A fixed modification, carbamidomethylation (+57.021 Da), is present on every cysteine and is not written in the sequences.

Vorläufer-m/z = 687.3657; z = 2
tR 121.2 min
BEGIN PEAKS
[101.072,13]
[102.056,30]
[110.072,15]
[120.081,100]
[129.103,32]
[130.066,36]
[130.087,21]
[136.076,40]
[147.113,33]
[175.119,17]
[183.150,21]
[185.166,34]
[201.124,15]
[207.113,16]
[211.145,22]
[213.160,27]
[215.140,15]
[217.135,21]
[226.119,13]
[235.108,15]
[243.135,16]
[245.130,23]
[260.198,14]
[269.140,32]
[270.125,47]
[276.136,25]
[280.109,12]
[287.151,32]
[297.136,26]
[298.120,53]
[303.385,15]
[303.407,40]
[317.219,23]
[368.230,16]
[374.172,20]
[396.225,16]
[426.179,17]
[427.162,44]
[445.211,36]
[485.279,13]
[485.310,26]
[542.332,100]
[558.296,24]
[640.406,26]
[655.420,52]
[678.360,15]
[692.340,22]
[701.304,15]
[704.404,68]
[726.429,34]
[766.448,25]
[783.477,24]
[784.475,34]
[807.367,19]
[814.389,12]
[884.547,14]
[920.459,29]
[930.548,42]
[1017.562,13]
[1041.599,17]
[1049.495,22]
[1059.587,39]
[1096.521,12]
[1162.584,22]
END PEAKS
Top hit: QWEFQIGPAGIK
Estimated confidence: very strong
Monoisotopic mass: 1372.7139 Da; Precursor mass error: +2.1 ppm; Cleavages seen: 9 of 11; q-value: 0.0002; Protein match: Glutamine synthetase 1, mitochondrial (Gs1, P20477); Species: Drosophila melanogaster; Measured neutral mass: 1372.717 Da; Specificity: one end was not made by the enzyme; Residues the ladder does not order: Q1-W2, P8-A9
Interpreted peaks: 147.113 -> y1, 260.198 -> y2, 317.219 -> y3, 485.310 -> y5, 542.332 -> y6, 655.420 -> y7, 783.477 -> y8, 930.548 -> y9, 1059.587 -> y10, 129.103 -> y1-H2O, 130.087 -> y1-NH3, 766.448 -> y8-NH3, 297.136 -> b2-H2O, 298.120 -> b2-NH3, 426.179 -> b3-H2O, 427.162 -> b3-NH3, 701.304 -> b5-H2O, 814.389 -> b6-H2O, 1096.521 -> b10-H2O, 101.072 -> a1, 287.151 -> a2, 678.360 -> parent-H2O++, 226.119 -> int. GPA, 276.136 -> int. FQ, 396.225 -> int. QIGP, 102.056 -> immonium E, 120.081 -> immonium F

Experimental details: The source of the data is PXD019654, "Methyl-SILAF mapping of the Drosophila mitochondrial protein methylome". The biological material was derived from Drosophila melanogaster. The digesting enzyme was trypsin. The peptide ions were fragmented by HCD.